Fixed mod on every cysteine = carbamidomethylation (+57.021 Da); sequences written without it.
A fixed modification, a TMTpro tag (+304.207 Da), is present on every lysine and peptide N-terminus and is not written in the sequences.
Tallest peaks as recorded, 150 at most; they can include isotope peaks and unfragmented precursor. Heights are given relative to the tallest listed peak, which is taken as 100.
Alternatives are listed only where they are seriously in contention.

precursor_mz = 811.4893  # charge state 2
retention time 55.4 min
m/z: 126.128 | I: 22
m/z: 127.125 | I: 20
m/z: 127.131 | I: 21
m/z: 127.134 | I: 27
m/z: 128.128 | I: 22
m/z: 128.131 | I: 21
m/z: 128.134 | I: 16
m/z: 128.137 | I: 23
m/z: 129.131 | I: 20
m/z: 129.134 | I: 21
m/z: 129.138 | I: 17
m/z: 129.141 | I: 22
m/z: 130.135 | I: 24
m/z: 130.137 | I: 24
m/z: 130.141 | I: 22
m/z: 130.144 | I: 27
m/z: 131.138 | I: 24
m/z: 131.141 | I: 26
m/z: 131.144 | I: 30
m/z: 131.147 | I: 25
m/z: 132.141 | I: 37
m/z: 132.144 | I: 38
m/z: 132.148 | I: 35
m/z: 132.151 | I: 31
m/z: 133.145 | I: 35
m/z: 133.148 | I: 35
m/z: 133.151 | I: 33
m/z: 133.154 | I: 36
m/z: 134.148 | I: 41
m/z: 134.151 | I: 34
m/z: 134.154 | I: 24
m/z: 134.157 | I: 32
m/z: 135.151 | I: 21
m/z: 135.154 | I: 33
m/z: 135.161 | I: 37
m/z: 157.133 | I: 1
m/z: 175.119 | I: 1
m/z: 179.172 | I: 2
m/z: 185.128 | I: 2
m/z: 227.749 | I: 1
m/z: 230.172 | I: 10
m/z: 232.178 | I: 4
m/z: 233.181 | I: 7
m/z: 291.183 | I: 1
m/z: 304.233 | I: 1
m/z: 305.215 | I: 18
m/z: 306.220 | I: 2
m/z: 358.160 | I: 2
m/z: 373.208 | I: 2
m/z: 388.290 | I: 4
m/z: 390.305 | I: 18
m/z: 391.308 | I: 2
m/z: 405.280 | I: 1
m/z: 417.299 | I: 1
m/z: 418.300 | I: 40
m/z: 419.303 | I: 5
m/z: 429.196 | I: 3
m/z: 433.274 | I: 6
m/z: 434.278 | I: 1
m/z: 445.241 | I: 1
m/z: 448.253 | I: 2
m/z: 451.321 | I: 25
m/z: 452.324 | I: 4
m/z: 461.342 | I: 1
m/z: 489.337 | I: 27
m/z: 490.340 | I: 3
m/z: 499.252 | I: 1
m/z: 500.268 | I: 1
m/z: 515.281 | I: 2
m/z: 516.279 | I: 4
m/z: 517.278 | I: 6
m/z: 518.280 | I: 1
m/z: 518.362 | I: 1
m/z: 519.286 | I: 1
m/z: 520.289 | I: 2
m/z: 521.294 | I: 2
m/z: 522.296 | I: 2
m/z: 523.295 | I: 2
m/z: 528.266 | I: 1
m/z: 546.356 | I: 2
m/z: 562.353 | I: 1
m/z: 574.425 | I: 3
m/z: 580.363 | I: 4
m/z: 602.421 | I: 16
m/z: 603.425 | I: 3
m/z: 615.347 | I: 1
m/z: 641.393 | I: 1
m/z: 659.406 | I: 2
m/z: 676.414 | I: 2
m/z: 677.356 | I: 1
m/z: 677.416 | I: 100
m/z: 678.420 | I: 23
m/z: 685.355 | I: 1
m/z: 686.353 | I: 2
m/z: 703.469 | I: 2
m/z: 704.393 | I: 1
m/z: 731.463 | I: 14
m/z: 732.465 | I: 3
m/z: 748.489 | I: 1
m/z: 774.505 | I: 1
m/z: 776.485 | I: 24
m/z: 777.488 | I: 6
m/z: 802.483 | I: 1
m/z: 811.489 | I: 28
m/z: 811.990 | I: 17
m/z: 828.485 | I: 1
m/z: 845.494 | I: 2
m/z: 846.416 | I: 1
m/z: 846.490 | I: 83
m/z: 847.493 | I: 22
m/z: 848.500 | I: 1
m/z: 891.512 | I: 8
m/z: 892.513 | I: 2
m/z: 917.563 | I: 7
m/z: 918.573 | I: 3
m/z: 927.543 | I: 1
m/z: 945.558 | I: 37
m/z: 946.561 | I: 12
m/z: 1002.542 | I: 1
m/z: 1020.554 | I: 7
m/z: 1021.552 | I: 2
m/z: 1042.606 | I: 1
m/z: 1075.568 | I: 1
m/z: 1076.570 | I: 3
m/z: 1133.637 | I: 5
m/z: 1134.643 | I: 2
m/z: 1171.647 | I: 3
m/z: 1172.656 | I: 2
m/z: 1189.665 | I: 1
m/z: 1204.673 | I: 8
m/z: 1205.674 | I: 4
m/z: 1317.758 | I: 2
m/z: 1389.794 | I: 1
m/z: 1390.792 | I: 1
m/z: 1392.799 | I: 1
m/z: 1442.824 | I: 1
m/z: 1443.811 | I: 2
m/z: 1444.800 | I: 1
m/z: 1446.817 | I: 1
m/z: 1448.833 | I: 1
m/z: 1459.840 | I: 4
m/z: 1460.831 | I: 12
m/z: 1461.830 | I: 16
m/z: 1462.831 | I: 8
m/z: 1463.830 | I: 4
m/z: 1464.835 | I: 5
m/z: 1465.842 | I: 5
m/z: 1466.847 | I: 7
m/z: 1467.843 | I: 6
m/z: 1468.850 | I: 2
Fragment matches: 451.321 (y1) | 580.363 (y2) | 677.416 (y3) | 776.485 (y4) | 891.512 (y5) | 1020.554 (y6) | 1133.637 (y7) | 1204.673 (y8) | 418.300 (b1) | 489.337 (b2) | 602.421 (b3) | 731.463 (b4) | 846.490 (b5) | 945.558 (b6) | 1042.606 (b7) | 1171.647 (b8) | 562.353 (y2-H2O) | 659.406 (y3-H2O) | 1002.542 (y6-H2O) | 828.485 (b5-H2O) | 927.543 (b6-H2O) | 390.305 (a1) | 461.342 (a2) | 574.425 (a3) | 703.469 (a4) | 917.563 (a6) | 802.483 (precursor-H2O^2) | 811.489 (precursor^2) | 157.133 (AL-CO internal) | 185.128 (AL internal) | 358.160 (LED internal) | 429.196 (ALED internal) | 305.215 (tag ion) | 126.128 (reporter ion) | 127.125 (reporter ion) | 127.131 (reporter ion) | 127.134 (reporter ion) | 128.128 (reporter ion) | 128.131 (reporter ion) | 128.134 (reporter ion) | 128.137 (reporter ion) | 129.131 (reporter ion) | 129.134 (reporter ion) | 129.138 (reporter ion) | 129.141 (reporter ion) | 130.135 (reporter ion) | 130.137 (reporter ion) | 130.141 (reporter ion) | 130.144 (reporter ion) | 131.138 (reporter ion) | 131.141 (reporter ion) | 131.144 (reporter ion) | 131.147 (reporter ion) | 132.141 (reporter ion) | 132.144 (reporter ion) | 132.148 (reporter ion) | 132.151 (reporter ion) | 133.145 (reporter ion) | 133.148 (reporter ion) | 133.151 (reporter ion) | 133.154 (reporter ion) | 134.148 (reporter ion) | 134.151 (reporter ion) | 134.154 (reporter ion) | 134.157 (reporter ion) | 135.151 (reporter ion) | 135.154 (reporter ion) | 135.161 (reporter ion) | 306.220 (tag ion M+1) | 391.308 (a1 M+1) | 419.303 (b1 M+1) | 452.324 (y1 M+1) | 490.340 (b2 M+1) | 603.425 (b3 M+1) | 678.420 (y3 M+1) | 732.465 (b4 M+1) | 777.488 (y4 M+1) | 811.990 (precursor^2 M+1) | 847.493 (b5 M+1) | 848.500 (b5 M+2) | 892.513 (y5 M+1) | 918.573 (a6 M+1) | 946.561 (b6 M+1) | 1021.552 (y6 M+1) | 1134.643 (y7 M+1) | 1172.656 (b8 M+1) | 1205.674 (y8 M+1)
Call: IALEDVPEK
Certainty: 99%
Other candidates: none found
Modifications: only the fixed ones | Elemental formula: C61[13C]14H126N12[15N]4O22 | Calculated mass: 1620.9584 Da | Error: +3.5 ppm | Bonds covered: 8 of 8 | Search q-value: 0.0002 | Source protein: mRNA cap guanine-N(7) methyltransferase (RNMT, O43148) | Residues: 129-137

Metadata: The sample analysed here came from Homo sapiens. The study extends TMTpro isobaric tagging to a 35-plex set by adding deuterium-containing reporter variants, normalising non-deuterated and deuterated channels as separate sub-plexes joined by a bridge channel. The approach was applied to compare protein expression between human cell lines and to a cysteine chemoproteomics experiment for compounds binding Pin1 cysteine-113. Recorded for this sample: material: cells. Cleavage enzyme: trypsin. Which fragmentation method? HCD.